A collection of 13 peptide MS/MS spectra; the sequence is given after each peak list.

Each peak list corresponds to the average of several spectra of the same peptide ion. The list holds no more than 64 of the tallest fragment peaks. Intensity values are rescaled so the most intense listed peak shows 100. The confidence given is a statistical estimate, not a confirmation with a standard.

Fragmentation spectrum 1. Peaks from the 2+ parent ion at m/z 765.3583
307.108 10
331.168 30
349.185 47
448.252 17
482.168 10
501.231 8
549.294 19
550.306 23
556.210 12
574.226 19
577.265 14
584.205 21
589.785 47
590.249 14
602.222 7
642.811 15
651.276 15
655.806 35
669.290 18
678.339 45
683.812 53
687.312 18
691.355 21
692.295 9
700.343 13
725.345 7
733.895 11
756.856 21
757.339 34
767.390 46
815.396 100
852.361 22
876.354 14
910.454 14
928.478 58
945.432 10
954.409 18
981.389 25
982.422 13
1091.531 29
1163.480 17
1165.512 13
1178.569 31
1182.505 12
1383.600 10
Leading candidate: YGMSYIHETVW(+15.99)K, 0.99
Share of listed intensity explained: 61%
Bonds covered: 10 of 11
Fragment ions:
331.168  y2-H2O
349.185  y2
448.252  y3
549.294  y4
574.226  a5
584.205  b5-H2O
589.785  y9^2+
602.222  b5
678.339  y5
683.812  y11^2+
692.295  b11^2+
756.856  p-NH3^2+
815.396  y6
852.361  b7
910.454  y7-H2O
928.478  y7
981.389  b8
1091.531  y8
1163.480  b10-H2O
1178.569  y9
1383.600  b11

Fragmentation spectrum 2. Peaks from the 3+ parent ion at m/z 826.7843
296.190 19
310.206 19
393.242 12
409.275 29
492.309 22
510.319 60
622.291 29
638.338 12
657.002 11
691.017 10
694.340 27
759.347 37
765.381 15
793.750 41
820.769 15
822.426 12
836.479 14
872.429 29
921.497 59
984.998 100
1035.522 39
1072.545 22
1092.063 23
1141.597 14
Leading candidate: VPVLTPTQIGDTALSILHSMASAR, 0.90
Share of listed intensity explained: 79%
Bonds covered: 11 of 23
Fragment ions:
296.190  b3
310.206  PVL internal
409.275  b4
492.309  b5-H2O
510.319  b5
622.291  y6
759.347  y7
765.381  y15^2+
793.750  y23^3+
820.769  p-H2O^3+
836.479  b8
872.429  y8
984.998  y19^2+
1035.522  y20^2+
1072.545  y10
1092.063  y21^2+
1141.597  y22^2+

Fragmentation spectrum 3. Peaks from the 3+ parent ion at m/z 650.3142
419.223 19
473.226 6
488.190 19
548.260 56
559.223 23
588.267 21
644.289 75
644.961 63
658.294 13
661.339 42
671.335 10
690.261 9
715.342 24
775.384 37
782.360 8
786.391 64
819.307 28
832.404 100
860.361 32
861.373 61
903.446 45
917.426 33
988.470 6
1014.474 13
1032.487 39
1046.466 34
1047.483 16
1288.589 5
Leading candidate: VKPSTSDAMEAGNLESANK, 0.99
Share of listed intensity explained: 78%
Bonds covered: 10 of 18
Fragment ions:
419.223  y4
488.190  PSTSD internal
548.260  y5
559.223  PSTSDA internal
644.289  p-H2O^3+
661.339  y6
715.342  b7
775.384  y7
786.391  b8
832.404  y8
861.373  y17^2+
903.446  y9
917.426  b9
1014.474  y10-H2O
1032.487  y10
1046.466  b10
1047.483  b10 isotope
1288.589  b13

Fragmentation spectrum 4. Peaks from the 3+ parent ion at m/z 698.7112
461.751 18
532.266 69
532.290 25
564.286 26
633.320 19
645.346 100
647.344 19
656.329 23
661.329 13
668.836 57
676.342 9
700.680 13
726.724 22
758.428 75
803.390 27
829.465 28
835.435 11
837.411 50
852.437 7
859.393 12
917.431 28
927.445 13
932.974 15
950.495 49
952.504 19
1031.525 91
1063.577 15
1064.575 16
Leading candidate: VLQSHSGQLLSDAILDEIR, 0.90
Share of listed intensity explained: 68%
Bonds covered: 7 of 18
Fragment ions:
532.266  y4
532.290  b10^2+
633.320  b12^2+
645.346  y5
668.836  b13^2+
758.428  y6
829.465  y7
837.411  b8
950.495  b9
1031.525  y9
1063.577  b10
1064.575  b10 isotope

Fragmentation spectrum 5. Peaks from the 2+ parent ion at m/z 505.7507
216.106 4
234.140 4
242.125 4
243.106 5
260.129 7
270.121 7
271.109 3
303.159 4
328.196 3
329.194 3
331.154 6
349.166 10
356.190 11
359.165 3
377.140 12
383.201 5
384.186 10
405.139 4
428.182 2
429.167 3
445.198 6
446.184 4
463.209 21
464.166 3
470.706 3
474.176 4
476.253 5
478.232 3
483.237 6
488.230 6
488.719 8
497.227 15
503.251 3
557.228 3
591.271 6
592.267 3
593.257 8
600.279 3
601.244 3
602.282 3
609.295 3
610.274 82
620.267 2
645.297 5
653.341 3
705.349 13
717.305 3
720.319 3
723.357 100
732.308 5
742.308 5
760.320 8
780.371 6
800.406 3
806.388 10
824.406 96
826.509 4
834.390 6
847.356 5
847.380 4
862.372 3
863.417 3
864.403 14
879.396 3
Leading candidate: WTIFNDSK, 0.99
Share of listed intensity explained: 69%
Bonds covered: 6 of 7
Fragment ions:
234.140  y2
270.121  b2-H2O
331.154  y3-H2O
349.166  y3
377.140  FND internal
383.201  b3-H2O
445.198  y4-H2O
446.184  y4-NH3
463.209  y4
464.166  FNDS internal
497.227  p-NH3^2+
592.267  y5-H2O
593.257  y5-NH3
610.274  y5
645.297  b5-NH3
705.349  y6-H2O
723.357  y6
760.320  b6-NH3
806.388  y7-H2O
824.406  y7
847.356  b7-NH3

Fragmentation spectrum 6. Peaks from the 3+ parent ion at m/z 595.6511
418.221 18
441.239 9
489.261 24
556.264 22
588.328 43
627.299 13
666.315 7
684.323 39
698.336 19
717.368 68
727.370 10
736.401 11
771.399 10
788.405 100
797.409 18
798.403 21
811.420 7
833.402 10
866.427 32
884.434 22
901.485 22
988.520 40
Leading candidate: VAGAAADAGLSLAEVAAEAK, 0.99
Share of listed intensity explained: 84%
Bonds covered: 11 of 19
Fragment ions:
418.221  y4
441.239  b6
489.261  y5
556.264  b7
588.328  y6
627.299  b8
666.315  b9-H2O
684.323  b9
717.368  y7
788.405  y8
797.409  b10
866.427  b11-H2O
884.434  b11
901.485  y9
988.520  y10

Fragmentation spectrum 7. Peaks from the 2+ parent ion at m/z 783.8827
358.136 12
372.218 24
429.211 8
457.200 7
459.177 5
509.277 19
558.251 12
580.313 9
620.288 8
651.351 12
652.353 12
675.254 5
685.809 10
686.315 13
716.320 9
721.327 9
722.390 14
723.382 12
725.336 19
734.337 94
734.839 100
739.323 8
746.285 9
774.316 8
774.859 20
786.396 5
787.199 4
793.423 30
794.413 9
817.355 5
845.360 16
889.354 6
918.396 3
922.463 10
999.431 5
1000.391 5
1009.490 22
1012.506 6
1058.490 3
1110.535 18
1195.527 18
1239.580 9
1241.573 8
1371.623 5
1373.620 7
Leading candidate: VPMETSEAAAAHPQK, 0.99
Share of listed intensity explained: 83%
Bonds covered: 12 of 14
Fragment ions:
358.136  PME internal
372.218  y3
429.211  a4
457.200  b4
509.277  y4
558.251  b5
580.313  y5
620.288  y12^2+
651.351  y6
675.254  PMETSE internal
685.809  y13^2+
686.315  y13^2+ isotope
722.390  y7
723.382  y7 isotope
725.336  y14-H2O^2+
734.337  y14^2+
734.839  y14^2+ isotope
774.316  b7
774.859  p-H2O^2+
793.423  y8
794.413  y8 isotope
817.355  a8
845.360  b8
922.463  y9
1009.490  y10
1110.535  y11
1195.527  b12
1239.580  y12

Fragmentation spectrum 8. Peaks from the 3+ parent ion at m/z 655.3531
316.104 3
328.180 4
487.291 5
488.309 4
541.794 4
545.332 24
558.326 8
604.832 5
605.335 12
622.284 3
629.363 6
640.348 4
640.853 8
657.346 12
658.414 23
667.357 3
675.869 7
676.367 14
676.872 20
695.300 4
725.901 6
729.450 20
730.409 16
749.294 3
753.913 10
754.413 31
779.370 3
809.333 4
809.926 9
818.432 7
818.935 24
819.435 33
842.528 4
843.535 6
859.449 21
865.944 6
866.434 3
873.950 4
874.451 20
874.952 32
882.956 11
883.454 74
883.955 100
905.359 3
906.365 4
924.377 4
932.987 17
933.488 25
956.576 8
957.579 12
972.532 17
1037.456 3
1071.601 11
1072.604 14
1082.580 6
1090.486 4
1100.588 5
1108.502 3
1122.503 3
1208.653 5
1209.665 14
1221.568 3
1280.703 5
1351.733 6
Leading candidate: VVEEGVAAHDN(+0.98)LAIGTVIR, 0.99
Share of listed intensity explained: 71%
Bonds covered: 15 of 18
Fragment ions:
328.180  b3
488.309  y4
545.332  y5
605.335  y11^2+
640.853  y12^2+
658.414  y6
667.357  y13-H2O^2+
676.367  y13^2+
676.872  y13^2+ isotope
725.901  y14^2+
729.450  y7
754.413  y15^2+
809.926  y16-H2O^2+
818.935  y16^2+
819.435  y16^2+ isotope
842.528  y8
874.451  b9-H2O
874.952  y17-NH3^2+
883.454  y17^2+
883.955  y17^2+ isotope
932.987  y18^2+
933.488  y18^2+ isotope
957.579  y9
1072.604  y10
1122.503  b11
1209.665  y11
1280.703  y12
1351.733  y13

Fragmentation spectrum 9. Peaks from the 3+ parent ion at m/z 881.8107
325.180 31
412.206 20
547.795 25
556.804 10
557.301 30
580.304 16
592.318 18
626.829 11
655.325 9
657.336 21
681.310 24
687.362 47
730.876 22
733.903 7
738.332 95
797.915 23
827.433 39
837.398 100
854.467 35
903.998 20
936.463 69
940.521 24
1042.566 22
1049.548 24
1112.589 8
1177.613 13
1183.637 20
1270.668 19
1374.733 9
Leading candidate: VLGGC(+57.02)VAGLLTAASPVQIVVGSFDAGGK, 0.90
Share of listed intensity explained: 71%
Bonds covered: 12 of 27
Fragment ions:
325.180  PVQ internal
580.304  y12-H2O^2+
657.336  b7
681.310  y7
687.362  y14^2+
730.876  y15^2+
738.332  y8
827.433  b9
837.398  y9
936.463  y10
940.521  b10
1049.548  y11
1112.589  b12
1177.613  y12
1183.637  b13
1270.668  b14

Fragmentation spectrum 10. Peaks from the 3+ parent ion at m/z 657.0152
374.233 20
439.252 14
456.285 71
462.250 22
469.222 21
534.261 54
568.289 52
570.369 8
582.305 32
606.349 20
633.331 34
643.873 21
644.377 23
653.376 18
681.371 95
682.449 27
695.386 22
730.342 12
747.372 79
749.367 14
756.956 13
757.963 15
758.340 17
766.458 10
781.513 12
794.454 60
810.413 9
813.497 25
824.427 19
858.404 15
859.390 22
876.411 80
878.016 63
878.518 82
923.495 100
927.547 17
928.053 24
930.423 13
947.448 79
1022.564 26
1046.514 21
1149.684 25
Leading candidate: VPEIEIIEVAENVC(+57.02)NLK, 0.99
Share of listed intensity explained: 62%
Bonds covered: 11 of 16
Fragment ions:
374.233  y3
439.252  b4
469.222  PEIE internal
534.261  y4
568.289  b5
582.305  PEIEI internal
633.331  y5
653.376  a6
681.371  b6
695.386  PEIEII internal
730.342  y6-NH3
747.372  y6
766.458  a7
794.454  b7
858.404  y7-H2O
859.390  y7-NH3
876.411  y7
923.495  b8
930.423  y8-NH3
947.448  y8
1022.564  b9
1046.514  y9

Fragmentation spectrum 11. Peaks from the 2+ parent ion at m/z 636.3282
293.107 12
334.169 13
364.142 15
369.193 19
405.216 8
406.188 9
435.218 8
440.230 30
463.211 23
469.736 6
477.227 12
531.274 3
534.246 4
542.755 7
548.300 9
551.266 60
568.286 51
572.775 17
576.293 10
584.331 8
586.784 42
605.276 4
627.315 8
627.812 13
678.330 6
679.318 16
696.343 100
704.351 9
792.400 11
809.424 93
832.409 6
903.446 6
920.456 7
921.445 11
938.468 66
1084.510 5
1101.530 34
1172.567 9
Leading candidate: VAYELQQAGHR, 0.99
Share of listed intensity explained: 95%
Bonds covered: 8 of 10
Fragment ions:
293.107  YE internal
334.169  b3
364.142  AYE internal
369.193  y3
405.216  y7^2+
406.188  YEL internal
435.218  a4
440.230  y4
463.211  b4
469.736  y8^2+
477.227  AYEL internal
534.246  YELQ internal
542.755  y9-NH3^2+
548.300  a5
551.266  y9^2+
568.286  y5
576.293  b5
586.784  y10^2+
627.315  p-H2O^2+
627.812  p-NH3^2+
679.318  y6-NH3
696.343  y6
704.351  b6
792.400  y7-NH3
809.424  y7
832.409  b7
903.446  b8
920.456  y8-H2O
921.445  y8-NH3
938.468  y8
1084.510  y9-NH3
1101.530  y9
1172.567  y10

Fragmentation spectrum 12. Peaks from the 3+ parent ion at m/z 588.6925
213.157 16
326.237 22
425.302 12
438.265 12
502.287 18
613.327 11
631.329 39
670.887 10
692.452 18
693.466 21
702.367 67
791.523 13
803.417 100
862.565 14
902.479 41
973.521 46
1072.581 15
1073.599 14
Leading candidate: VLLVPGLVAVTAELVDR, 0.99
Share of listed intensity explained: 94%
Bonds covered: 10 of 16
Fragment ions:
213.157  b2
326.237  b3
425.302  b4
438.265  PGLVA internal
502.287  y4
613.327  y5-H2O
631.329  y5
692.452  b7
702.367  y6
791.523  b8
803.417  y7
862.565  b9
902.479  y8
973.521  y9
1072.581  y10
1073.599  y10 isotope

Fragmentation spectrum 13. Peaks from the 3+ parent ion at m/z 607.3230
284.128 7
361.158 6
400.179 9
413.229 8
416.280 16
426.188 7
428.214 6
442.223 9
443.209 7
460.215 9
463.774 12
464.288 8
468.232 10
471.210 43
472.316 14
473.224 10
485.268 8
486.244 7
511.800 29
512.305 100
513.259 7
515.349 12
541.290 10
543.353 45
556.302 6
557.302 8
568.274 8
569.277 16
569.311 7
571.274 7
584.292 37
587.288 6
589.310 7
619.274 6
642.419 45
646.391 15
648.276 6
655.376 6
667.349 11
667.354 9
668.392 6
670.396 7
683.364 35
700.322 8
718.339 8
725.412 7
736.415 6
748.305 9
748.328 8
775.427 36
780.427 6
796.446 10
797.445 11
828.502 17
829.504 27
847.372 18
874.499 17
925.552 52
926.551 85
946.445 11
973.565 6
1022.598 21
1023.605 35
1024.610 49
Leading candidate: VTDAVTMEVVEMVLVGK, 0.99
Share of listed intensity explained: 17%
Bonds covered: 9 of 16
Fragment ions:
416.280  y4
468.232  b5-H2O
486.244  b5
515.349  y5
569.277  b6-H2O
587.288  b6
646.391  y6
700.322  b7-H2O
718.339  b7
775.427  y7
847.372  b8
874.499  y8
946.445  b9
973.565  y9

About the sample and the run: The sample under study is from Zea mays. Fragmentation method: CID.